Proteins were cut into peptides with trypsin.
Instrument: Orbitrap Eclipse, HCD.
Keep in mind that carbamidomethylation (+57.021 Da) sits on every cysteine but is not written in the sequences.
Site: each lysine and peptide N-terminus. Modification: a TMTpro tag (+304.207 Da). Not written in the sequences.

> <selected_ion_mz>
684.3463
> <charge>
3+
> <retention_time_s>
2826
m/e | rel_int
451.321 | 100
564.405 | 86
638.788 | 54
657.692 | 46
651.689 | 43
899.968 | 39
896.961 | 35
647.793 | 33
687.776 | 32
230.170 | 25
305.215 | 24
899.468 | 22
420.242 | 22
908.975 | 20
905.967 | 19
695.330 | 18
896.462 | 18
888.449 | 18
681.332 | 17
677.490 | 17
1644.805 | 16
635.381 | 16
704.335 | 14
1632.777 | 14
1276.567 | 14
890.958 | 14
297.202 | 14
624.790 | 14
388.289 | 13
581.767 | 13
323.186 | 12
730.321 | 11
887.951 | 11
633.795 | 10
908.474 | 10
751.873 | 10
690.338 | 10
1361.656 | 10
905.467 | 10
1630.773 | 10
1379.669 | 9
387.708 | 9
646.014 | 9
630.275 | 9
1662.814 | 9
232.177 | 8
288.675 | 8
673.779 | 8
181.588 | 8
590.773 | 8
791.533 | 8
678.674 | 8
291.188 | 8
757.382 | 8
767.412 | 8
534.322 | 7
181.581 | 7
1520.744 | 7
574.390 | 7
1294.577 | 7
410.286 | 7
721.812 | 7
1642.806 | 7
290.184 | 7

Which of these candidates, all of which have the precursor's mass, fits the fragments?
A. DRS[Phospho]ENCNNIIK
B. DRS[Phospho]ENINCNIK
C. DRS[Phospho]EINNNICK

Answer: A, DRS[Phospho]ENCNNIIK. The matched b and y ions number 7 for A, 4 for B and 3 for C.

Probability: 0.99
Peak identities:
288.675,b2 2+
305.215,tag ion
323.186,b3-H3PO4 2+
387.708,b4-H3PO4 2+
420.242,b1
451.321,y1
564.405,y2
581.767,b7-H3PO4 2+
638.788,b8-H3PO4 2+
651.689,parent-H3PO4 3+
677.490,y3
678.674,parent-NH3 3+
687.776,b8 2+
695.330,b9-H3PO4 2+
751.873,b10-H3PO4 2+
767.412,y10-H3PO4 2+
791.533,y4
888.449,b5-H3PO4
1276.567,b8-H3PO4